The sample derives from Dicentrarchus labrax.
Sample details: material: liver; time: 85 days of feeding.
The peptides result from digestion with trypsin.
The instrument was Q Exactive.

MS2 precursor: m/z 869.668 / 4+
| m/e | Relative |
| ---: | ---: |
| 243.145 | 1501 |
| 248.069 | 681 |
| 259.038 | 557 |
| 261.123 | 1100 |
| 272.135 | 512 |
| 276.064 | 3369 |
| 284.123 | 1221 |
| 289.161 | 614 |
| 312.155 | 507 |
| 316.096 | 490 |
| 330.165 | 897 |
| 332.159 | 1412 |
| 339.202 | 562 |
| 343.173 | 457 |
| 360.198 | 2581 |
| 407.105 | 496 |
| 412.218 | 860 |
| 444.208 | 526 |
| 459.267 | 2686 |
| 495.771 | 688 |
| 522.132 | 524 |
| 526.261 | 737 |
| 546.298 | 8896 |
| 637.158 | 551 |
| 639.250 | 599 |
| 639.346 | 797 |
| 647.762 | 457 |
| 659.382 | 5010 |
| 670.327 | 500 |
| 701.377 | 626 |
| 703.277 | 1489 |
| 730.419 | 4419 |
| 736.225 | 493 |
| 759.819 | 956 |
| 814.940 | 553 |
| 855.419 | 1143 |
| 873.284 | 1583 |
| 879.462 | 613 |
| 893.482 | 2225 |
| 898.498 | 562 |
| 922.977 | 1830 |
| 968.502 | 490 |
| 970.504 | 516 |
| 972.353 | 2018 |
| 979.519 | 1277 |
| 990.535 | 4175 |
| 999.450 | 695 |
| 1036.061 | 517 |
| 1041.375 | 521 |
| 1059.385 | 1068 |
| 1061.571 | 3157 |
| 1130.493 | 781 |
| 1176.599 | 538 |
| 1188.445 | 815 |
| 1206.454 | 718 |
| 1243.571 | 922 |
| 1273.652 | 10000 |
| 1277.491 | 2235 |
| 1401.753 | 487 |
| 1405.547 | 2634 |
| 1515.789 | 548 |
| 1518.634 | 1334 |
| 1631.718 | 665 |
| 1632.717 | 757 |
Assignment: DC[Carbamidomethyl]MDDVHVSFAQLLSELNKPDAPYALSVANR - confident, 99%
Modified residues: carbamidomethylation on C2 | Formula: C150H235N41O50S2 | Intensity explained: 91% | Bonds covered: 28 of 30 | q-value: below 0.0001 | Stretches of unproven order: D1-C2, N30-R31
Fragment ions:
| m/z | ion |
|---|---|
| 243.145 | internal-NK |
| 248.069 | a2 |
| 261.123 | internal-PY |
| 272.135 | y2-NH3 |
| 276.064 | b2 |
| 284.123 | internal-PDA |
| 289.161 | y2 |
| 312.155 | internal-LSE-H2O |
| 330.165 | internal-LSE |
| 332.159 | internal-APY |
| 343.173 | y3-NH3 |
| 360.198 | y3 |
| 407.105 | b3 |
| 412.218 | internal-KPDA |
| 444.208 | internal-SELN |
| 459.267 | y4 |
| 495.771 | y9^2+ |
| 522.132 | b4 |
| 546.298 | y5 |
| 637.158 | b5 |
| 639.250 | b11^2+ |
| 659.382 | y6 |
| 701.377 | y13^2+ |
| 703.277 | b12^2+ |
| 730.419 | y7 |
| 736.225 | b6 |
| 759.819 | b13^2+ |
| 814.940 | y15^2+ |
| 873.284 | b7 |
| 879.462 | y16^2+ |
| 893.482 | y8 |
| 922.977 | y17^2+ |
| 972.353 | b8 |
| 979.519 | y18^2+ |
| 990.535 | y9 |
| 1036.061 | y19^2+ |
| 1041.375 | b9-H2O |
| 1059.385 | b9 |
| 1061.571 | y10 |
| 1176.599 | y11 |
| 1188.445 | b10-H2O |
| 1206.454 | b10 |
| 1243.571 | b22^2+ |
| 1273.652 | y12 |
| 1277.491 | b11 |
| 1401.753 | y13 |
| 1405.547 | b12 |
| 1515.789 | y14 |
| 1518.634 | b13 |
| 1631.718 | b14 |
| 1632.717 | b14 13C |